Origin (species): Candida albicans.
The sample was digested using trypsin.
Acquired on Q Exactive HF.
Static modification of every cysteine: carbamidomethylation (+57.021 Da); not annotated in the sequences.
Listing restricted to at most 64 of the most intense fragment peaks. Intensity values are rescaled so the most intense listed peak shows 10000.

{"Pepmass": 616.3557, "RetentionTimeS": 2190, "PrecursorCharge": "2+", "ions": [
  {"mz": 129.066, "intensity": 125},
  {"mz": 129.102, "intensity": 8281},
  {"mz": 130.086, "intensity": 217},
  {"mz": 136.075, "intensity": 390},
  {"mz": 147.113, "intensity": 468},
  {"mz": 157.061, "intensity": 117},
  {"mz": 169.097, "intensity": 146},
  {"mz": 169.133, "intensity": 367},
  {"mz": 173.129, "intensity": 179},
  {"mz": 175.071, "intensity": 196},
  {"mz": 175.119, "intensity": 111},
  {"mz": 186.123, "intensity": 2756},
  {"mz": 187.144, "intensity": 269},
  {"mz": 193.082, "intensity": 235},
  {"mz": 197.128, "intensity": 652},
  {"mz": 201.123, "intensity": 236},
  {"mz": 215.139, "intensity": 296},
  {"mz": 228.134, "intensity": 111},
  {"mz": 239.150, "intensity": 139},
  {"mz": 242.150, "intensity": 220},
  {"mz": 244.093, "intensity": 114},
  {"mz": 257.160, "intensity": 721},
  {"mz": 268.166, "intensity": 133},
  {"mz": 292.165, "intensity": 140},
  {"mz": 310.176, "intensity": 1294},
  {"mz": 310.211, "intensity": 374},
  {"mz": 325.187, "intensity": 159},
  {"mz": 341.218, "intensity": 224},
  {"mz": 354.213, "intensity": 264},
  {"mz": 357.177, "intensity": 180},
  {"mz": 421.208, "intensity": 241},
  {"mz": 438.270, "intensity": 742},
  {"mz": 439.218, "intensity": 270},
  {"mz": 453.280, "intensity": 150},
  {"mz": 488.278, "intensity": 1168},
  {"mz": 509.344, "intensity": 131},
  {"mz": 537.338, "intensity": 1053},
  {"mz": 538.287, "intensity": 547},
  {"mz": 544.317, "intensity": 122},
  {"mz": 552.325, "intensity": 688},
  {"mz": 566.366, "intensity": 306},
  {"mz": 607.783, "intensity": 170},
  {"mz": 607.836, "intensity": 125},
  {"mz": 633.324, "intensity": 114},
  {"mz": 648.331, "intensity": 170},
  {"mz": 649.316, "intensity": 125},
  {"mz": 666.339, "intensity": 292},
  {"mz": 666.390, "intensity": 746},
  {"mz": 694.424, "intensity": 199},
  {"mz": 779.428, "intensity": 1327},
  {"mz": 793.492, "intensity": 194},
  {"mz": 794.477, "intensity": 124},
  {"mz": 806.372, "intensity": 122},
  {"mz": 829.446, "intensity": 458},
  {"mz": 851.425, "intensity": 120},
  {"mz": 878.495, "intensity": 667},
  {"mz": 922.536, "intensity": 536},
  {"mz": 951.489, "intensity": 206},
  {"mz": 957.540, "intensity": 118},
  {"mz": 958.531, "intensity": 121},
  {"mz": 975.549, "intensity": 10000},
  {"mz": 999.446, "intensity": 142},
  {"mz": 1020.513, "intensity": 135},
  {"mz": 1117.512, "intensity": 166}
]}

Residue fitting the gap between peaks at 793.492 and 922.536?
The gap equals 129.044 and corresponds to glutamate (E), which has a residue mass of 129.043.

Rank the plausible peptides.
AGKPVIQVEYK
Confidence in the match: 99%

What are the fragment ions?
{"b2": 129.066, "y1-H2O": 129.102, "y1-NH3": 130.086, "Imm-Y": 136.075, "y1": 147.113, "internal PV-CO": 169.133, "internal GK": 186.123, "internal PV": 197.128, "internal QV": 228.134, "b3-H2O": 239.150, "internal IQ": 242.150, "b3": 257.160, "y2-H2O": 292.165, "y2": 310.176, "internal PVI": 310.211, "internal VIQ": 341.218, "b4": 354.213, "internal QVE": 357.177, "y3-H2O": 421.208, "internal PVIQ": 438.270, "y3": 439.218, "b5": 453.280, "y8^2+": 488.278, "internal PVIQV": 537.338, "y4": 538.287, "y9^2+": 552.325, "b6": 566.366, "prec-NH3^2+": 607.836, "y5-H2O": 648.331, "y5-NH3": 649.316, "y5": 666.339, "b7": 694.424, "y6": 779.428, "b8": 793.492, "y7": 878.495, "b9": 922.536, "y8-H2O": 957.540, "y8-NH3": 958.531, "y8": 975.549}

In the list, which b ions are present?
b2, b3, b4, b5, b6, b7, b8 and b9.

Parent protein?
Heat shock protein HSP70 (HSP70, P41797), residues 96 to 106.